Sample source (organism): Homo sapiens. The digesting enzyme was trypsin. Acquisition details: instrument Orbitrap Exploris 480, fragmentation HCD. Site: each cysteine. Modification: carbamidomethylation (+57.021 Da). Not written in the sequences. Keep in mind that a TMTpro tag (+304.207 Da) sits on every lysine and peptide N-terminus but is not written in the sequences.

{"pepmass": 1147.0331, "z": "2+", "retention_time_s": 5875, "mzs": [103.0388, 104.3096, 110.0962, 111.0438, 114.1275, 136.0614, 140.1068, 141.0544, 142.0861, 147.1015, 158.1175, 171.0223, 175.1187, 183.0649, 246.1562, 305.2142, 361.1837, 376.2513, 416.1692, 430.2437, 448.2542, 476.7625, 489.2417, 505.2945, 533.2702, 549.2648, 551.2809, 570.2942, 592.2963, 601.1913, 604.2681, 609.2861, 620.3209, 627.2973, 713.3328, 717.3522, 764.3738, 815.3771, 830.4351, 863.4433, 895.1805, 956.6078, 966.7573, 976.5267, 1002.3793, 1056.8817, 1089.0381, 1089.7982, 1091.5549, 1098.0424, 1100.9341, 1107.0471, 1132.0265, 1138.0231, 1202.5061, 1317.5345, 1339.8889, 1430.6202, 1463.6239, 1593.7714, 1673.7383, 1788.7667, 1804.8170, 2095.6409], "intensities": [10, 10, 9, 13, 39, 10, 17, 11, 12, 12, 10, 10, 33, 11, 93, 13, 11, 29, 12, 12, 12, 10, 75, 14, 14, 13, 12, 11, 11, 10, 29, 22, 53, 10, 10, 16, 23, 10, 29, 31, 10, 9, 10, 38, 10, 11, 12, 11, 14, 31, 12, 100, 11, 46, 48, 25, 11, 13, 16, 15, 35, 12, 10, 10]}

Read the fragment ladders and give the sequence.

Since the precursor at m/z 1147.0331 has charge 2+, its neutral mass is 2292.052 Da.

For the y series, read from the C-terminus and start from water plus a proton (19.018):
y1 175.1187: +156.1009 = R
y2 246.1562: +71.0375 = A
y3 361.1837: +115.0275 = D
y4 489.2417: +128.0580 = Q
y5 604.2681: +115.0264 = D
y6 717.3522: +113.0841 = L/I
y7 830.4351: +113.0829 = L/I
y 1202.5061: +372.0710 = a stretch of undetermined residues
y 1317.5345: +115.0284 = D
y 1430.6202: +113.0857 = L/I
y 1673.7383: +243.1181 = possibly G + W, or R + S (order not shown)
y 1788.7667: +115.0284 = D
Whole peptide (MH+) minus the last y ion: 504.29 = possibly A + E, after taking off the terminal +304.21 (order not shown)

b ladder, read from the N-terminal end, beginning with a proton (1.007):
b1 376.2513: +375.2440 = A with the terminal +304.21
b2 505.2945: +129.0432 = E
b3 620.3209: +115.0264 = D
b5 764.3738: +144.0529 = possibly G + S (order not shown)
b6 863.4433: +99.0695 = V
b7 976.5267: +113.0834 = L/I
b8 1091.5549: +115.0282 = D
b 1463.6239: +372.0690 = a stretch of undetermined residues
b 1804.8170: +341.1931 = a stretch of undetermined residues

That gives AED{144.0529}VLD{372.0690}LLDQDAR; these steps do not settle the rest. I and L are not distinguished.

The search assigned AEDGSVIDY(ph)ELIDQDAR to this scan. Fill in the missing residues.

- GS: calculated 144.053, observed 144.0529
- Y(ph)E: calculated 372.072, observed 372.0690
Whole peptide: calculated 2292.048 Da, measured 2292.052.

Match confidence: 99%
Peak labels: y2 = 246.1562 | y4 = 489.2417 | b3 = 620.3209 | y9 = 1202.5061 | parent-H2O(2+) = 1138.0231 | b7 = 976.5267 | y14 = 1673.7383 | y1 = 175.1187 | b6 = 863.4433 | parent-H3PO4(2+) = 1098.0424 | y5 = 604.2681 | b1 = 376.2513 | y7 = 830.4351 | y10 = 1317.5345 | b5 = 764.3738 | b10 = 1463.6239 | y6 = 717.3522 | b2 = 505.2945 | b8 = 1091.5549 | intact tag = 305.2142 | y11 = 1430.6202 | y15 = 1788.7667 | y3 = 361.1837 | b13 = 1804.8170 | IDY(ph)E internal = 601.1913